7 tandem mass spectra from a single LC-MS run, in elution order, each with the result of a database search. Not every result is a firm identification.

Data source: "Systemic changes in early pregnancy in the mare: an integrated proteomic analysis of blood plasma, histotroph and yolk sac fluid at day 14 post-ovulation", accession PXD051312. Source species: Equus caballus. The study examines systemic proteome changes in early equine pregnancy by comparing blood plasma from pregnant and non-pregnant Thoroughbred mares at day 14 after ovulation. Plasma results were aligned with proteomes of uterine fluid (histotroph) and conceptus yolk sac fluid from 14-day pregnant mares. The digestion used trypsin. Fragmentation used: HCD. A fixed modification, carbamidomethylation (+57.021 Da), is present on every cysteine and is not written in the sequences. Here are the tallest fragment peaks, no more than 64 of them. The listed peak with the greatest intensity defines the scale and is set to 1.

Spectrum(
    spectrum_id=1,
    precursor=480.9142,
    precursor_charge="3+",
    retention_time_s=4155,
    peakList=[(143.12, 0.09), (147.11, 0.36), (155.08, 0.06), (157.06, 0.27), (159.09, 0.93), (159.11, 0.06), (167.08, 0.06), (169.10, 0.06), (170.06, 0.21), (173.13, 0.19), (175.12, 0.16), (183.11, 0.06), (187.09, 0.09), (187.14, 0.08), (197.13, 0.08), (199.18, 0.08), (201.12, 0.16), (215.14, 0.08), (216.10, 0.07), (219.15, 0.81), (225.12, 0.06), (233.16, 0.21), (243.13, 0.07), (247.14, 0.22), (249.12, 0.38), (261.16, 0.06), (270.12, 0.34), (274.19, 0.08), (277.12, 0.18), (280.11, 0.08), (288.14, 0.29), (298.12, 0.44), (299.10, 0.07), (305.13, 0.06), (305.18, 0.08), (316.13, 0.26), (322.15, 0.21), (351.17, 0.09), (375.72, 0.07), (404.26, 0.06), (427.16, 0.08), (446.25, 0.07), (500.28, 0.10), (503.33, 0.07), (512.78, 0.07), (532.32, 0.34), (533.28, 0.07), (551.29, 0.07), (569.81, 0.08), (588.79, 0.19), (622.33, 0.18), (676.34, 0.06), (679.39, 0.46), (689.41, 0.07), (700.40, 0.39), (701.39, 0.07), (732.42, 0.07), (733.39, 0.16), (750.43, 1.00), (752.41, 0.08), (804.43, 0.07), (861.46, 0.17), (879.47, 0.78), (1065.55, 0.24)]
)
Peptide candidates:
1. VFEWEAFARGTK [almost certain, 99%]
PTMs: none | Calculated mass: 1439.7197 Da | Matched intensity: 62% | Bond coverage: 8 of 11 | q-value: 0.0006
Ions assigned: 147.11 y1, 305.18 y3, 532.32 y5, 679.39 y6, 750.43 y7, 375.72 y7++, 879.47 y8, 1065.55 y9, 533.28 y9++, 247.14 b2, 732.42 y7-H2O, 733.39 y7-NH3, 861.46 y8-H2O, 588.79 y10-H2O++, 219.15 a2, 249.12 internal FE-CO, 277.12 internal FE, 288.14 internal EW-CO, 298.12 internal EW-H2O, 316.13 internal EW, 446.25 internal AFAR, 159.09 imm W

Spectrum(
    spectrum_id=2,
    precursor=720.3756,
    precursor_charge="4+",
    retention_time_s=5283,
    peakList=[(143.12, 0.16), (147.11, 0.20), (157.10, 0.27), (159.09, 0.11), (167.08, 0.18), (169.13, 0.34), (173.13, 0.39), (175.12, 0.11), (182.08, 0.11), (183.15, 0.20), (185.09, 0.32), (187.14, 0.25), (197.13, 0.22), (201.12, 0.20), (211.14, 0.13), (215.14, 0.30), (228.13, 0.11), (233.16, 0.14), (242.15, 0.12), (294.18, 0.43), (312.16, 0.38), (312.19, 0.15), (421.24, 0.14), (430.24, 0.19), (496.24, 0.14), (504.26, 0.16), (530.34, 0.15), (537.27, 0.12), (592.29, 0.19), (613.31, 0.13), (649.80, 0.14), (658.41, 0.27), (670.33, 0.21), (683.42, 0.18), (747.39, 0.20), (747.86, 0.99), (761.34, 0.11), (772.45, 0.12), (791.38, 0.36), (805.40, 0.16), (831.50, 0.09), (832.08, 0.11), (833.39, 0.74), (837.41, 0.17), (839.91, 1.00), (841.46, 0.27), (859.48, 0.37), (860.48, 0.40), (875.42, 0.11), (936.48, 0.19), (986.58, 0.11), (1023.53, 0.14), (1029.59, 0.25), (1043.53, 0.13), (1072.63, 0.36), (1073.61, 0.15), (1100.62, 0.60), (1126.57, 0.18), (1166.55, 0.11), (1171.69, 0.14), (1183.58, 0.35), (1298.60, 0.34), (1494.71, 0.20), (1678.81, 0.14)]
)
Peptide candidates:
1. LRFLQNSLGAVPSPVDCYLCNRGLK selected as M+1 [almost certain, 99%]
PTMs: only the fixed ones | Calculated mass: 2876.4789 Da | Matched intensity: 69% | Bond coverage: 16 of 24 | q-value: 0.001
Ions assigned: 147.11 y1, 294.18 y5++, 747.39 y6, 860.48 y7, 1023.53 y8, 1183.58 y9, 592.29 y9++, 1298.60 y10, 649.80 y10++, 1494.71 y12, 747.86 y12++, 791.38 y13++, 1678.81 y14, 839.91 y14++, 530.34 b4, 658.41 b5, 772.45 b6, 859.48 b7, 430.24 b7++, 1029.59 b9, 1100.62 b10, 1166.55 y9-NH3, 841.46 b7-H2O, 421.24 b7-H2O++, 1072.63 a10, 157.10 internal PS-CO, 167.08 internal PS-H2O, 169.13 internal VP-CO, 173.13 internal SL-CO, 185.09 internal PS, 197.13 internal VP, 201.12 internal SL, 228.13 internal GAV, 242.15 internal LQ, 312.16 internal PVD, 496.24 internal PSPVD

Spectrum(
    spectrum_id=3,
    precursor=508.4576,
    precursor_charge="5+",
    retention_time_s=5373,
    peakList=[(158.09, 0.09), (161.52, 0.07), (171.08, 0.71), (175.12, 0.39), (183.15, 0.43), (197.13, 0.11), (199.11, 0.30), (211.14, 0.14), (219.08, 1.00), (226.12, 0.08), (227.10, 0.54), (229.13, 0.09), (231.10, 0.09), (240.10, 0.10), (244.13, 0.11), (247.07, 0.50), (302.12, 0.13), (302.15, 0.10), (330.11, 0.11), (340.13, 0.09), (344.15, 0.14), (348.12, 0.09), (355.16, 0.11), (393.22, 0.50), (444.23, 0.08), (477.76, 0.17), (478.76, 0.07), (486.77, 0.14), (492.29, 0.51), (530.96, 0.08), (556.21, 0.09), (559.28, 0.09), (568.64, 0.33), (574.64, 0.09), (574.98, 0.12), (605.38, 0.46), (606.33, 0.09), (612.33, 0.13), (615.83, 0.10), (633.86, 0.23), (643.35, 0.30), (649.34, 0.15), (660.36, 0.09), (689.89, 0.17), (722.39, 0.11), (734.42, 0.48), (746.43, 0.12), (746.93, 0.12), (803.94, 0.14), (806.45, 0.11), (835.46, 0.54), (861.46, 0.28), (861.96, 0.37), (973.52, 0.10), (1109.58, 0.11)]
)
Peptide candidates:
1. DMTPEQLDDILRHHTEIVFAR selected as M+2 [highly likely, 95%]
2. DMTPEQ(deam)LDDILRHHTEIVFAR selected as M+1 [less likely, 5%]
A deamidated peptide is hard to tell from a heavier isotope of the unmodified one.
PTMs: none | Calculated mass: 2535.2540 Da | Matched intensity: 66% | Bond coverage: 15 of 20 | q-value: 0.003 | From protein: Sodium/potassium-transporting ATPase subunit alpha-1 (ATP1A1, P18907) | Position in protein: 670-690
Ions assigned (first sequence): 175.12 y1, 393.22 y3, 492.29 y4, 605.38 y5, 734.42 y6, 835.46 y7, 486.77 y8++, 1109.58 y9, 689.89 y11++, 746.43 y12++, 803.94 y13++, 861.46 y14++, 574.64 y14+++, 612.33 y15+++, 247.07 b2, 348.12 b3, 158.09 y1-NH3, 229.13 y2-NH3, 477.76 y8-H2O++, 973.52 y16-NH3++, 330.11 b3-H2O, 556.21 b5-H2O, 219.08 a2, 199.11 internal TP, 227.10 internal PE, 231.10 internal TE, 344.15 internal LDD, 355.16 internal PEQ, 746.93 y12++ M+1, 861.96 y14++ M+1

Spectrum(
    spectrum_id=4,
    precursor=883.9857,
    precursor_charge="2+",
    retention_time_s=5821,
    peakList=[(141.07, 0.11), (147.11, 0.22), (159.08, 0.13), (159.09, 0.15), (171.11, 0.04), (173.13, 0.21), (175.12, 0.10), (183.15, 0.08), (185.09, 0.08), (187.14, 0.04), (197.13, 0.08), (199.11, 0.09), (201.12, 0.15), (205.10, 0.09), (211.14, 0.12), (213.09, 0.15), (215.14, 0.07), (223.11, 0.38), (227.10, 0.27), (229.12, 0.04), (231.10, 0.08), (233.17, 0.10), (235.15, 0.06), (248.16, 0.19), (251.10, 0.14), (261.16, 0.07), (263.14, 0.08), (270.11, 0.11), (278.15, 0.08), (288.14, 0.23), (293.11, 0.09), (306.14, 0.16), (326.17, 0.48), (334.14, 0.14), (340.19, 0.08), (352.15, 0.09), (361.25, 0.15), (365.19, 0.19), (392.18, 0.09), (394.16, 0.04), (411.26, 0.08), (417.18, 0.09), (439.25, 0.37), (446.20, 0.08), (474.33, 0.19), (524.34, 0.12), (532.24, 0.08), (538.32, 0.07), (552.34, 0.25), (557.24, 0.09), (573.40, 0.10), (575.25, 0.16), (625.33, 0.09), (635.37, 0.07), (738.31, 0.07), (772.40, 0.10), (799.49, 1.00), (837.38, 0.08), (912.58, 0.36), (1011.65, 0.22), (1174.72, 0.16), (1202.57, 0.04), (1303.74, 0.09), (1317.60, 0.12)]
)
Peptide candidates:
1. GTFGTEYVIPEVLLTK [almost certain, 99%]
PTMs: none | Calculated mass: 1765.9502 Da | Matched intensity: 71% | Bond coverage: 12 of 15 | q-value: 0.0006 | From protein: Vanin 2 (VNN1, A0A5F5Q314) | Position in protein: 433-448
Ions assigned: 147.11 y1, 248.16 y2, 361.25 y3, 474.33 y4, 573.40 y5, 799.49 y7, 912.58 y8, 1011.65 y9, 1174.72 y10, 1303.74 y11, 159.08 b2, 306.14 b3, 141.07 b2-H2O, 288.14 b3-H2O, 446.20 b5-H2O, 575.25 b6-H2O, 738.31 b7-H2O, 837.38 b8-H2O, 278.15 a3, 183.15 internal IP-CO, 187.14 internal LT-CO, 197.13 internal LT-H2O, 199.11 internal PE-CO, 201.12 internal EV-CO, 205.10 internal FG, 211.14 internal IP, 213.09 internal TE-H2O, 215.14 internal LT, 227.10 internal PE, 229.12 internal EV, 231.10 internal TE, 235.15 internal YV-CO, 263.14 internal YV, 293.11 internal EY, 326.17 internal PEV, 340.19 internal IPE, 392.18 internal EYV, 394.16 internal TEY, 439.25 internal VIPE, 552.34 internal PEVLL

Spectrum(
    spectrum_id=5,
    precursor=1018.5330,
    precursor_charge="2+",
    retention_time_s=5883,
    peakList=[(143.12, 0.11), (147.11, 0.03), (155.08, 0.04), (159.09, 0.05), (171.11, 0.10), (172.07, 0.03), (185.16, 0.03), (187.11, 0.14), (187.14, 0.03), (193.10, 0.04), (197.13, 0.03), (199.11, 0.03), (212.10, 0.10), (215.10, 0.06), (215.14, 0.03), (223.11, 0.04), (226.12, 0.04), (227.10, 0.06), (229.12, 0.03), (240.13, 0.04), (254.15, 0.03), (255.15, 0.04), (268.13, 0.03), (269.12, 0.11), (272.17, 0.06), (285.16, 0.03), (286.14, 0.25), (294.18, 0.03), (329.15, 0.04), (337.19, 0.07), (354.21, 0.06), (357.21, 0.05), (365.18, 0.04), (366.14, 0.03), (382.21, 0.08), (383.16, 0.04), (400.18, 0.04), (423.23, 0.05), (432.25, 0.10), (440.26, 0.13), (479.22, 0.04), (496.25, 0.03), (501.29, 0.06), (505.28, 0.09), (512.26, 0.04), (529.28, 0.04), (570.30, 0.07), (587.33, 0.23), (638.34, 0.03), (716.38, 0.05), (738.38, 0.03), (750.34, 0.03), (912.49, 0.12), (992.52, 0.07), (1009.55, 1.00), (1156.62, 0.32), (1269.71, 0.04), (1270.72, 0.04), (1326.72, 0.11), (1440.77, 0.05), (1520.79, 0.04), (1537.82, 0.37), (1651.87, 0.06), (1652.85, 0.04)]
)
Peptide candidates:
1. GIDVNPNGLFPPVEFPAPR [almost certain, 99%]
PTMs: none | Calculated mass: 2035.0527 Da | Matched intensity: 77% | Bond coverage: 14 of 18 | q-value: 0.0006 | From protein: Fatty acid synthase (FASN, F7DDN1) | Position in protein: 885-903
Ions assigned: 272.17 y2, 440.26 y4, 587.33 y5, 716.38 y6, 912.49 y8, 1009.55 y9, 505.28 y9++, 1156.62 y10, 1269.71 y11, 1326.72 y12, 1440.77 y13, 1537.82 y14, 1651.87 y15, 171.11 b2, 286.14 b3, 255.15 y2-NH3, 992.52 y9-NH3, 1520.79 y14-NH3, 268.13 b3-H2O, 750.34 b8-NH3, 143.12 a2, 172.07 internal NG, 187.11 internal DV-CO, 197.13 internal PV, 212.10 internal NP, 215.10 internal DV, 229.12 internal ID, 269.12 internal PNG, 285.16 internal NGL, 294.18 internal PPV, 329.15 internal DVN, 382.21 internal PNGL, 529.28 internal PNGLF, 570.30 internal PPVEF, 1270.72 y11 M+1

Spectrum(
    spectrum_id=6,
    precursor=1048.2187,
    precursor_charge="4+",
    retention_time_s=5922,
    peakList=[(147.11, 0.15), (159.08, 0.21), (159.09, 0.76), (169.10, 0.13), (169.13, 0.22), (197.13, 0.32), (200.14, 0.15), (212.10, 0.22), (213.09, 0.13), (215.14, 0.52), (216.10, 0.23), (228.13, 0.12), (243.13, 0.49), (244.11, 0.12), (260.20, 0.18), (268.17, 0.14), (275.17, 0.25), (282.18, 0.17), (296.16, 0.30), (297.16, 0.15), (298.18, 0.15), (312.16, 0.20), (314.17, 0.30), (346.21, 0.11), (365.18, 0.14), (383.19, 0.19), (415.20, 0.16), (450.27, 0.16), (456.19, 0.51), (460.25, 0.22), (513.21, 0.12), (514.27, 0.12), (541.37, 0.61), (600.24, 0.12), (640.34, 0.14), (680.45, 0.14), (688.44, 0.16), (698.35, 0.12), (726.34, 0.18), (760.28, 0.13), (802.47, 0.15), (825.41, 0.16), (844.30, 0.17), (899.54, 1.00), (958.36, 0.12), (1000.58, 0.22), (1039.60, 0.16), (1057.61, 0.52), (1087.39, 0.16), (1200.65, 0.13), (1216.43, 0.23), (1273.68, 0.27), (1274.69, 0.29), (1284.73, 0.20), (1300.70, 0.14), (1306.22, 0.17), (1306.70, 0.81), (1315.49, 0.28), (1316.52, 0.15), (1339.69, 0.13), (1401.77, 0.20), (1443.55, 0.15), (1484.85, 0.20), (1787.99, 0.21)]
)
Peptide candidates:
1. GCHESCLNEEVQGQGFCSGPGWDPVTGWGTPNFPALLK selected as M+1 [about even, 45%]
2. GCHESCLNEEVQGQ(deam)GFCSGPGWDPVTGWGTPNFPALLK [less likely, 35%]
3. GCHESCLNEEVQ(deam)GQGFCSGPGWDPVTGWGTPNFPALLK [less likely, 5%]
A deamidated peptide is hard to tell from a heavier isotope of the unmodified one.
From protein: Tripeptidyl-peptidase 1 (TPP1, F6TJX5) | Position in protein: 546-583
Ions assigned (first sequence): 147.11 y1, 260.20 y2, 541.37 y5, 688.44 y6, 802.47 y7, 899.54 y8, 450.27 y8++, 1000.58 y9, 1057.61 y10, 1300.70 y12, 1401.77 y13, 844.30 b7, 958.36 b8, 1087.39 b9, 1216.43 b10, 1315.49 b11, 1443.55 b12, 1039.60 y10-H2O, 212.10 internal GPG, 282.18 internal PAL, 298.18 internal PVT, 312.16 internal DPV, 456.19 internal PGWD, 640.34 internal PNFPAL, 159.09 imm W

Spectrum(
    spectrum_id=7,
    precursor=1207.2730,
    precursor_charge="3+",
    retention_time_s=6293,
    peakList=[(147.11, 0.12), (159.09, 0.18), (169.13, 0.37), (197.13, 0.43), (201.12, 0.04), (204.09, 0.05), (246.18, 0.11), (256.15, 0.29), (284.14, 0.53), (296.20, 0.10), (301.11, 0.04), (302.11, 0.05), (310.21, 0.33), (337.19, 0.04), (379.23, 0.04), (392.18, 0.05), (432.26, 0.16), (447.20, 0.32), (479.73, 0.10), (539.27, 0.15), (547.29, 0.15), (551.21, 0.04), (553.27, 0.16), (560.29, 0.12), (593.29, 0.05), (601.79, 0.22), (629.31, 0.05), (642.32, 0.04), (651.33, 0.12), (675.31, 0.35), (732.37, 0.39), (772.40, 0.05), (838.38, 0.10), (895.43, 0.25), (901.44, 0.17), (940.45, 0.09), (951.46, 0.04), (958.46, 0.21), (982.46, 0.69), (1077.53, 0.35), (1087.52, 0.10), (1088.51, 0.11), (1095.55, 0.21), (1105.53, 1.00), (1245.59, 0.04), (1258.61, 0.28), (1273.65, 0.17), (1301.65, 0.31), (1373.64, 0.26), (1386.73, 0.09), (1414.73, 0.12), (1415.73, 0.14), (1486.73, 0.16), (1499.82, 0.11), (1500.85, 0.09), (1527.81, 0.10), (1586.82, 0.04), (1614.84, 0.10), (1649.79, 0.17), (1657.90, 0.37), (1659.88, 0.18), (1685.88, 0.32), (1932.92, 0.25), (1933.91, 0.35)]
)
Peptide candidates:
1. EQSRVTAEGFPVLLSAPWYLDYISYGQDWVK selected as M+2 [almost certain, 99%]
PTMs: none | Calculated mass: 3616.7878 Da | Matched intensity: 94% | Bond coverage: 22 of 30 | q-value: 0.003 | From protein: Beta-hexosaminidase (HEXB, F6VE62) | Position in protein: 413-443
Ions assigned: 147.11 y1, 246.18 y2, 432.26 y3, 547.29 y4, 732.37 y6, 895.43 y7, 982.46 y8, 1095.55 y9, 1258.61 y10, 1373.64 y11, 1486.73 y12, 1649.79 y13, 1932.92 y15, 772.40 b7, 901.44 b8, 958.46 b9, 479.73 b9++, 1105.53 b10, 553.27 b10++, 601.79 b11++, 1301.65 b12, 651.33 b12++, 1414.73 b13, 1527.81 b14, 1614.84 b15, 1685.88 b16, 1077.53 y9-H2O, 539.27 y9-H2O++, 940.45 b9-H2O, 1087.52 b10-H2O, 642.32 b12-H2O++, 1273.65 a12, 1386.73 a13, 1499.82 a14, 1657.90 a16, 169.13 internal PV-CO, 197.13 internal PV, 201.12 internal VT, 256.15 internal PW-CO, 284.14 internal PW, 301.11 internal GQD, 302.11 internal DW, 310.21 internal PVL, 392.18 internal YLD, 447.20 internal PWY, 560.29 internal PWYL, 675.31 internal PWYLD, 838.38 internal PWYLDY, 159.09 imm W, 1088.51 b10-H2O M+1, 1415.73 b13 M+1, 1933.91 y15 M+1